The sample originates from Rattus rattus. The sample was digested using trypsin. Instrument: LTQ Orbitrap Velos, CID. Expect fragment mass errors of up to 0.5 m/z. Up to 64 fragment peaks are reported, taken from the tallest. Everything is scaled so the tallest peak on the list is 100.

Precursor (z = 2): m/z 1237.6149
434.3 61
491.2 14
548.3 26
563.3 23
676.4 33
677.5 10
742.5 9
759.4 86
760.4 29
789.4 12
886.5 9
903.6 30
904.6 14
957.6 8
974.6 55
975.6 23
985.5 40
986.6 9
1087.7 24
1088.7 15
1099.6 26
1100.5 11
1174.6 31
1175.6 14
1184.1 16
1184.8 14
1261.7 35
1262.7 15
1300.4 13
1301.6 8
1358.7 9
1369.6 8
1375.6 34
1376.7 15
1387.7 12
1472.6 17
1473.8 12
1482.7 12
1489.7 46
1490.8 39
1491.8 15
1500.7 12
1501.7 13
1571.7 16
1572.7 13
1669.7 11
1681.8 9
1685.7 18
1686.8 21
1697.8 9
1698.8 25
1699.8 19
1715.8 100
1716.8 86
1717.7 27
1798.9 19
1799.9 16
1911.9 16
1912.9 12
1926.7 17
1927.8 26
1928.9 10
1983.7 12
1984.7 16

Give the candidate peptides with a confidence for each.
* (itraq8)-EGGPNPENNSSLANILEVC(cam)R 99%

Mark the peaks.
y4+ (563.3); y5+ +L (676.4); y6+ +I (789.4); y7+ +N (903.6); y8+ +A (974.6); y9+ +L (1087.7); y10+ +S (1174.6); y11+ +S (1261.7); y12+ +N (1375.6); y13+ +N (1489.7); y15+ +PE (1715.8); y17+ +PN (1926.7); y18+ +G (1983.7); b2+ +(itraq8)-EG (491.2); b3+ +G (548.3); b5+ +PN (759.4); b7+ +PE (985.5); b8+ +N (1099.6); b11+ +NSS (1387.7); b12+ +L (1500.7); b13+ +A (1571.7); b14+ +N (1685.7); b15+ +I (1798.9); b16+ +L (1911.9); y7-NH3+ (886.5); y12-NH3+ (1358.7); y15-H2O+ (1697.8); y15-NH3+ (1698.8); b5-NH3+ (742.5); b11-H2O+ (1369.6); b12-H2O+ (1482.7); b1+ or y3+ (434.3); a7+ or y8-NH3+ (957.6); y5+ iso1 (677.5); b5+ iso1 (760.4); y7+ iso1 (904.6); y8+ iso1 (975.6); b7+ iso1 (986.6); y9+ iso1 (1088.7); b8+ iso1 (1100.5); y10+ iso1 (1175.6); y11+ iso1 (1262.7); y12+ iso1 (1376.7); y13+ iso1 (1490.8); b12+ iso1 (1501.7); b13+ iso1 (1572.7); b14+ iso1 (1686.8); y15-NH3+ iso1 (1699.8); y15+ iso1 (1716.8); b15+ iso1 (1799.9); b16+ iso1 (1912.9); y18+ iso1 (1984.7)

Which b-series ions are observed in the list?
b2, b3, b5, b7, b8, b11, b12, b13, b14, b15 and b16.